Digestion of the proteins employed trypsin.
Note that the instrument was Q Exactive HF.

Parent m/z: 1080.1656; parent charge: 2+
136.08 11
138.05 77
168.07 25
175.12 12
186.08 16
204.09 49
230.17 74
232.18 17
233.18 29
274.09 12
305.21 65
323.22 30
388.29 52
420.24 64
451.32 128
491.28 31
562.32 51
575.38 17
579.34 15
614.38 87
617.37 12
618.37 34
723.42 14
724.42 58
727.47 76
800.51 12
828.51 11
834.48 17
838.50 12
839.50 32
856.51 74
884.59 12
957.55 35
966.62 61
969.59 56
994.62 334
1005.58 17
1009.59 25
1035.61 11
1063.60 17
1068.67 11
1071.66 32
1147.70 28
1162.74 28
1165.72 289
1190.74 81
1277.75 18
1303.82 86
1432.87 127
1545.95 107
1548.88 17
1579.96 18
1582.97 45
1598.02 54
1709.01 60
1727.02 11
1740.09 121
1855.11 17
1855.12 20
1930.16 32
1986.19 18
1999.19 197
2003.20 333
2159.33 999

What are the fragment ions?
  451.32 y1+
  614.38 y2+
  727.47 y3+
  856.51 y4+
  969.59 y5+
  1068.67 y6+
  1165.72 y7+
  1598.02 y8+
  1740.09 y10+
  420.24 b1+
  491.28 b2+
  562.32 b3+
  994.62 b4+
  1190.74 b6+
  1303.82 b7+
  1432.87 b8+
  1545.95 b9+
  1709.01 b10+
  838.50 y4-H2O+
  1147.70 y7-H2O+
  966.62 a4+
  1162.74 a6+
  2159.33 precursor+
  575.38 internal-AAK[+304.2071]
  136.08 imm. Y
  305.21 intact tag

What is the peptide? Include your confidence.
[+304.2071]-DAAK[+304.2071]PVIELYK[+304.2071] - 0.99